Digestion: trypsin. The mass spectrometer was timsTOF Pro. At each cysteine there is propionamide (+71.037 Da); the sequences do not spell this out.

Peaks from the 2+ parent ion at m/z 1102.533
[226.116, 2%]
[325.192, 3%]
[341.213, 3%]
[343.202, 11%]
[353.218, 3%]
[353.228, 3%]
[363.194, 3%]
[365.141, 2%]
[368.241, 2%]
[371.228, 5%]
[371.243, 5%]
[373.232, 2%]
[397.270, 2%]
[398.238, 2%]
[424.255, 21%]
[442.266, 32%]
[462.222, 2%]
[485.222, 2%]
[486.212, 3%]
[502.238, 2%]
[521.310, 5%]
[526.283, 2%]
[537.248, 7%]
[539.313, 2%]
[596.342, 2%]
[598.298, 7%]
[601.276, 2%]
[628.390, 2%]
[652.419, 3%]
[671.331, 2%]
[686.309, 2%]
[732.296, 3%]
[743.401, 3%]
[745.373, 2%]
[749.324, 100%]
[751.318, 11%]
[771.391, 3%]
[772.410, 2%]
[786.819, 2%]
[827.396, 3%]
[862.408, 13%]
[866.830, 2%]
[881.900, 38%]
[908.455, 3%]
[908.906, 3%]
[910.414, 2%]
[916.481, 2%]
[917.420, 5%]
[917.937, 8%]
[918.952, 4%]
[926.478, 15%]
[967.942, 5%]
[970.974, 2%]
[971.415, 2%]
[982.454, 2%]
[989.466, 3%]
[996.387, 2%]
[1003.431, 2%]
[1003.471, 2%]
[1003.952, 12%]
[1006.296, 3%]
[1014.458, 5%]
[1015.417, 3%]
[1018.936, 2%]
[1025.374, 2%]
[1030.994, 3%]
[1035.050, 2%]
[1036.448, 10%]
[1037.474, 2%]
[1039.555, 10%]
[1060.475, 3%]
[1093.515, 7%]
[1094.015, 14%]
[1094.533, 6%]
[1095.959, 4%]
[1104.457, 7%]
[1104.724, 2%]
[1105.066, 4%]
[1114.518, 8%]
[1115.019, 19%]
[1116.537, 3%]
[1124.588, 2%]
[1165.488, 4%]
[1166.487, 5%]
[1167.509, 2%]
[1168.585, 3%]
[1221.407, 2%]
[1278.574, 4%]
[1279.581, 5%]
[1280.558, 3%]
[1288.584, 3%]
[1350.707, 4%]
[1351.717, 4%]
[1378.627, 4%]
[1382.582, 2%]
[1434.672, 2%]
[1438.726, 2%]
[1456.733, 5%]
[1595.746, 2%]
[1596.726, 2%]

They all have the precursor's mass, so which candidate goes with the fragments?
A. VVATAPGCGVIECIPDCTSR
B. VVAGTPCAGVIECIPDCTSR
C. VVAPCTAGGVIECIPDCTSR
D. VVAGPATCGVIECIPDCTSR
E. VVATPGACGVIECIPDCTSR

A; VVATAPGCGVIECIPDCTSR.

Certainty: firm, 99%
Explained peaks: 749.324 [y6] | 881.900 [y15^2] | 442.266 [b5] | 424.255 [b5-H2O] | 926.478 [b10] | 1094.015 [prec-NH3^2] | 862.408 [y7] | 1039.555 [b11] | 1036.448 [y8] | 598.298 [PGCGVI internal] | 537.248 [y4] | 1093.515 [prec-H2O^2] | 917.420 [y16^2] | 967.942 [y17^2] | 1166.487 [y9 isotope] | 371.228 [b4] | 521.310 [b6-H2O] | 1279.581 [y10 isotope] | 1165.488 [y9] | 1278.574 [y10] | 827.396 [b9] | 1168.585 [b12] | 353.218 [b4-H2O] | 908.906 [y16-NH3^2] | 908.455 [b10-H2O] | 363.194 [y3] | 732.296 [y6-NH3] | 539.313 [b6] | 1434.672 [y12] | 596.342 [b7] | 1003.471 [y18^2]